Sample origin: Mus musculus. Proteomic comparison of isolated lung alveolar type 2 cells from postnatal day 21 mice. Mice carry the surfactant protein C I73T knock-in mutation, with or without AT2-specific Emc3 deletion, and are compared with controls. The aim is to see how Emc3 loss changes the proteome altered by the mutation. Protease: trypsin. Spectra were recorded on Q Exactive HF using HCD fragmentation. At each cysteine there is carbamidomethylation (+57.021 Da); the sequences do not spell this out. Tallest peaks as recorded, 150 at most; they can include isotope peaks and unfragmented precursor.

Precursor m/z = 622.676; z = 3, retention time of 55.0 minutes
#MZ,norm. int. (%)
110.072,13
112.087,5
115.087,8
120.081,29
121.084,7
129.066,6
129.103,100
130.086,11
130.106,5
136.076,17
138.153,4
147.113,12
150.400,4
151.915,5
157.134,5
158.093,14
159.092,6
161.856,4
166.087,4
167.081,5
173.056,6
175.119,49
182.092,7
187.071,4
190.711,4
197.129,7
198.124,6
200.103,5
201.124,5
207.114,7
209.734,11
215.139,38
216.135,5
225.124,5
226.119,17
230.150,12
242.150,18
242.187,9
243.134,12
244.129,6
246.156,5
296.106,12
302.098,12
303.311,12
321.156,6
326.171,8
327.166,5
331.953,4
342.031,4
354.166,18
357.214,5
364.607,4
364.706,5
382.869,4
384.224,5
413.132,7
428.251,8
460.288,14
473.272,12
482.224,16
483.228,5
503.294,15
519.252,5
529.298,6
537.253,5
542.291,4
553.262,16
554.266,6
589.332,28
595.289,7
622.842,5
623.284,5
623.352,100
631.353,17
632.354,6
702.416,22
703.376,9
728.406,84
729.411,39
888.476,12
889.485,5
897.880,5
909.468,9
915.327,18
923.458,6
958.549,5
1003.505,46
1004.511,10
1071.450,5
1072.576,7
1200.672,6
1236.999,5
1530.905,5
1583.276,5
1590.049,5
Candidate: (-17.03)-QEIQALKDTKPQVQTR
Confidence: fairly high, 95%
Modified residues: cyclisation to pyroglutamate on the N-terminus | Formula: C80H136N24O27 | Bonds covered: 10 of 15 | Protein match: Periplakin (Ppl, Q9R269) | Neutral mass: 1865.006 Da | Order not shown by the fragments: Q1-I3, T9-K10, V13-T15
Ion assignments: 112.087 R-NH3 immonium | 158.093 y1-NH3 | 175.119 y1 | 326.171 a3 | 354.166 b3 | 357.214 int LKD | 364.706 y6^2+ | 428.251 int ALKD | 473.272 int KDTK | 482.224 b4 | 483.228 b4 M+1 | 503.294 y4 | 553.262 b5 | 554.266 b5 M+1 | 631.353 y5 | 632.354 y5 M+1 | 728.406 y6 | 729.411 y6 M+1 | 909.468 b8 | 1072.576 y9 | 1200.672 y10